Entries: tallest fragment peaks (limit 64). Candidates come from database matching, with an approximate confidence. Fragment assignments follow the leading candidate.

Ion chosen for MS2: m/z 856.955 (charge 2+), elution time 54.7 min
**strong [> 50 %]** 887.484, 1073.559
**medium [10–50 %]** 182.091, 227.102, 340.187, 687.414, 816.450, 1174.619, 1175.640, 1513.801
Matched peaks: 687.414 -> y6; 816.450 -> y7; 887.484 -> y8; 1073.559 -> y9; 1174.619 -> y10; 1513.801 -> y13; 182.091 -> b2-18; 227.102 -> int. PE; 340.187 -> int. PEL
Assignment: QAPELTWAETLANLR
Estimated confidence: 0.90
Modified residues: none | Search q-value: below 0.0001 | Organism: Amycolatopsis mediterranei

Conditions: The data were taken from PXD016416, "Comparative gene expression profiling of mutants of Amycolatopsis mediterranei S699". The material is from Amycolatopsis mediterranei S699. Sample details: material: cells. The digestion used trypsin. Acquired on Q Exactive.